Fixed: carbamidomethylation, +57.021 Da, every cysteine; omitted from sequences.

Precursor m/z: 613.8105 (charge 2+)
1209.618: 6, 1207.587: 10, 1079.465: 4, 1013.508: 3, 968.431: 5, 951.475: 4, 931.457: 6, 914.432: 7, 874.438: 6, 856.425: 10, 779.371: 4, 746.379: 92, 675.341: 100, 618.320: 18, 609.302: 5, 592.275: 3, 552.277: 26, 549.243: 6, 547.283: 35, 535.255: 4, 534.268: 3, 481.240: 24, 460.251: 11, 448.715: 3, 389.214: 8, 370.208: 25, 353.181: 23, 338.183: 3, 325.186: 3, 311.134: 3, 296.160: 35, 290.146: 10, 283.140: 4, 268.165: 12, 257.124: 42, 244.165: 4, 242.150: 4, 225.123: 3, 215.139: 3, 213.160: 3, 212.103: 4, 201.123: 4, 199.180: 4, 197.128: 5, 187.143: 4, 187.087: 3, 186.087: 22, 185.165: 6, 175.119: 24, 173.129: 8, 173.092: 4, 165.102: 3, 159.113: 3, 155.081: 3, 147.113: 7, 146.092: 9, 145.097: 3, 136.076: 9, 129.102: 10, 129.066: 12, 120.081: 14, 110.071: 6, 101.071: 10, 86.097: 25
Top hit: [-17.0265]-QLAGQAGASAVDR
Assignment confidence: 99%
Next best: none found
Modified residues: cyclisation to pyroglutamate on the N-terminus
Calculated monoisotopic mass: 1225.6051 Da
Bond coverage: 11 of 12
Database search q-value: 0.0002
Fragment ions: 86.097 is L/I immonium | 101.071 is Q immonium | 129.066 is AG internal | 175.119 is y1 | 186.087 is GQ internal | 197.128 is a2 | 225.123 is b2 | 242.150 is LAG internal | 257.124 is AGQ internal | 268.165 is a3 | 290.146 is y2 | 296.160 is b3 | 325.186 is a4 | 353.181 is b4 | 370.208 is LAGQ internal | 389.214 is y3 | 460.251 is y4 | 481.240 is b5 | 534.268 is b6-H2O | 535.255 is b6-NH3 | 547.283 is y5 | 552.277 is b6 | 592.275 is b7-NH3 | 609.302 is b7 | 618.320 is y6 | 675.341 is y7 | 746.379 is y8 | 856.425 is y9-H2O | 874.438 is y9 | 914.432 is y10-NH3 | 931.457 is y10

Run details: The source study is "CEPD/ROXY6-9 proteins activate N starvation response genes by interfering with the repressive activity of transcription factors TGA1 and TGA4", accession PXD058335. Organism(s): Arabidopsis thaliana. Sample conditions: strain: Col-0; material: root; treatment: biotin 150 µM, 1 h; extract: streptavidin pull-down of biotinylated proteins. The digestion used trypsin. Run on Q Exactive HF. Peaks come from MaxQuant's processed lists, in which most multiply charged fragments are given as 1+.